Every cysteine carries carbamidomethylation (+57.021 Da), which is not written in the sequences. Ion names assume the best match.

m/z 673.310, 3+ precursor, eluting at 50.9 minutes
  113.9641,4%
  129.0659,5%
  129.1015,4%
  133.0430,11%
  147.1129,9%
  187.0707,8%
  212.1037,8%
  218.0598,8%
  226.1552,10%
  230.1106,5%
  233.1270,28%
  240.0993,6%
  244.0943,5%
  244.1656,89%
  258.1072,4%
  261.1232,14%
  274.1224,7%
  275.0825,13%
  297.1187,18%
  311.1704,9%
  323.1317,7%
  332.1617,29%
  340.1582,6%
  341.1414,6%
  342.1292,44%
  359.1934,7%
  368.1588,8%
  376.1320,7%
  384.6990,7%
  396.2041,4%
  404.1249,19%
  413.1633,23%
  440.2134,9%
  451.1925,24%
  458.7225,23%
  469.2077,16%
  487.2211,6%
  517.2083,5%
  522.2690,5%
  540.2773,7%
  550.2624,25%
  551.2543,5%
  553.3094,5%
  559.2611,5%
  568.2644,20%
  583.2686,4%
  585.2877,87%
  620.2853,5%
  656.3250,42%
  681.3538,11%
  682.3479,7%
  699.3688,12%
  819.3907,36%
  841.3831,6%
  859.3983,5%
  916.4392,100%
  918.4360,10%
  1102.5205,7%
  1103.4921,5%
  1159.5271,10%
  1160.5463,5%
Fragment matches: 147.1129 y1 +K; 244.1656 y2 +P; 359.1934 y3 +D; 585.2877 y5 +PE; 656.3250 y6 +A; 819.3907 y7 +Y; 916.4392 y8 +P; 458.7225 y8++; 1159.5271 y11 +GGE; 258.1072 b2 +EQ; 487.2211 b5 +GAT; 699.3688 b7 +VL; 859.3983 b8 +C; 129.1015 y1-H2O; 226.1552 y2-H2O; 240.0993 b2-H2O; 297.1187 b3-H2O; 368.1588 b4-H2O; 469.2077 b5-H2O; 681.3538 b7-H2O; 682.3479 b7-NH3; 841.3831 b8-H2O; 230.1106 a2; 129.0659 internal GA; 187.0707 internal GE; 218.0598 internal CG; 233.1270 internal PY-CO; 244.0943 internal GGE; 261.1232 internal PY; 274.1224 internal LC; 275.0825 internal CGG; 332.1617 internal PYA; 342.1292 internal PED; 404.1249 internal CGGE; 133.0430 immonium C(cam)
Potential peptides:
1. EQGATVLCGGEPYAPEDPK: confident
PTMs: only the fixed ones
Elemental formula: C86H132N22O32S
Monoisotopic mass: 2016.9099 Da
Intensity explained: 76%
Cleavages seen: 11 of 18
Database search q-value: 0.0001
Protein: 4-trimethylaminobutyraldehyde dehydrogenase (Aldh9a1, Q9JLJ3)
Protein positions: 348-366
Organism: Rattus norvegicus
Precursor neutral mass: 2016.908 Da
Stretches of unproven order: E1-Q2, G3-T5, V6-L7, G9-E11, P15-E16

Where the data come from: In terms of species, the sample is from Rattus norvegicus. Digestion protease: trypsin. Instrument: Orbitrap Exploris 480, HCD.